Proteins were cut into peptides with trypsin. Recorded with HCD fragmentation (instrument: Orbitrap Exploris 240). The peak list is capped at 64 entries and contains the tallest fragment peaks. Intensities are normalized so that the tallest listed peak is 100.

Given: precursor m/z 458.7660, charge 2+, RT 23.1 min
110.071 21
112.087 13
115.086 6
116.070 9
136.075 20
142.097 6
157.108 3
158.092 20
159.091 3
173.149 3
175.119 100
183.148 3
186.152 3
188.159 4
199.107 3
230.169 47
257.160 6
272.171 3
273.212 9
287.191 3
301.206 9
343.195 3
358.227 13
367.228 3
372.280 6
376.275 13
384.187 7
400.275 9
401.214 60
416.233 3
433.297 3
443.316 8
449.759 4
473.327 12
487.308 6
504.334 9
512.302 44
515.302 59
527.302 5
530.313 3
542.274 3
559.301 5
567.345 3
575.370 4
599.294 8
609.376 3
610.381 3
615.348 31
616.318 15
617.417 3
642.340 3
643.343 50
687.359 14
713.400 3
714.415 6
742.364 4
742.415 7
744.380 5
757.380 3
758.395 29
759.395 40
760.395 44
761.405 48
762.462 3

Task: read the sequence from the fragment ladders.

The precursor at m/z 458.7660 with charge 2+ has a neutral mass of 915.517 Da.

With water plus a proton (19.018) as the starting point, the y ladder from the C-terminus reads:
y1 175.119: +156.101 = R
y ion 559.301: +384.182 = a stretch of undetermined residues
y ion 616.318: +57.017 = G
Subtract the last y ion from the whole peptide (MH+): 300.21 = A with the terminal +229.16

b ions: N-terminus first, starting mass one proton (1.007):
b1 301.206: +300.199 = A with the terminal +229.16
b2 358.227: +57.021 = G
b4 512.302: +154.075 = a gap consistent with G + P
b5 643.343: +131.041 = M
b6 742.415: +99.072 = V
How far from the last b ion to MH+ minus water? 156.10 = R

Reading, N- to C-terminus: (+229.16)-AG<gap 154.075>MVR (unresolved stretches are given as masses).

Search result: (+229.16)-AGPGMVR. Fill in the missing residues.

- PG: calculated 154.074, observed 154.075
Calculated mass 915.516 Da; observed 915.517 Da.

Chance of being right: 98%
Ion assignments: y1 = 175.119; b5 = 643.343; cleaved tag = 230.169; b4 = 512.302; a5 = 615.348; y1-NH3 = 158.092; y6 = 616.318; imm. R-NH3 = 112.087; b2 = 358.227; b1 = 301.206; a1 = 273.212; y6-NH3 = 599.294; b6 = 742.415; y2-NH3 = 257.160; a6 = 714.415; y5 = 559.301; precursor-H2O²⁺ = 449.759; y5-NH3 = 542.274; y1-H2O = 157.108